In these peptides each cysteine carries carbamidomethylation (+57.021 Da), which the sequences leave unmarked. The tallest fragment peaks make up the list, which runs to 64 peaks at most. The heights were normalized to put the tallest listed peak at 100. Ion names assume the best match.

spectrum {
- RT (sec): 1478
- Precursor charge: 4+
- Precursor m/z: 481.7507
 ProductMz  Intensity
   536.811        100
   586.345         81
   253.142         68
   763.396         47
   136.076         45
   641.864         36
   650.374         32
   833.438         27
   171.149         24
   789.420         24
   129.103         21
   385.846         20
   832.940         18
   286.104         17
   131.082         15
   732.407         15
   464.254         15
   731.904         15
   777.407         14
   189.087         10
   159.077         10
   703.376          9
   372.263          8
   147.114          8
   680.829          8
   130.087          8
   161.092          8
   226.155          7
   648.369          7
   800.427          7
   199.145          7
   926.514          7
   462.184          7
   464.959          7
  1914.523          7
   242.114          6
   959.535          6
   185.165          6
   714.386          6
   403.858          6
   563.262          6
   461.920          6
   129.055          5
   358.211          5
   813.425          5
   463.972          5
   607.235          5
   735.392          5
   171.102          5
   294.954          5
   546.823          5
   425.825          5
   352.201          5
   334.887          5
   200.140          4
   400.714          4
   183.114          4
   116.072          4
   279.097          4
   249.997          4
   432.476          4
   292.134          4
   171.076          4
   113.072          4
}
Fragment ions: 147.114: y(1) | 372.263: y(3) | 959.535: y(8) | 536.811: y(9)^2 | 358.211: y(9)^3 | 586.345: y(10)^2 | 650.374: y(11)^2 | 731.904: y(12)^2 | 789.420: y(13)^2 | 832.940: y(14)^2 | 159.077: b(2) | 462.184: b(5) | 129.103: y(1)-H2O | 130.087: y(1)-NH3 | 641.864: y(11)-NH3^2 | 242.114: b(3)-H2O | 607.235: b(6)-H2O | 131.082: a(2) | 161.092: int(ST-CO) | 171.076: int(ST-H2O) | 189.087: int(ST) | 226.155: int(PK) | 279.097: int(DY) | 136.076: Imm-Y | 732.407: y(12)^2 iso1 | 833.438: y(14)^2 iso1
Candidates:
1. ASTSDYQVISDRQTPKK (0.99)
Molecular formula: C81H134N24O30; Mass error: +2.0 ppm; Explained intensity: 58%; Neutral mass: 1922.974 Da; Order not shown by the fragments: A1-S2, S10-T14, P15-K16

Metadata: Taxonomy: Homo sapiens. The proteins had been digested by trypsin. The peptide ions were fragmented by HCD.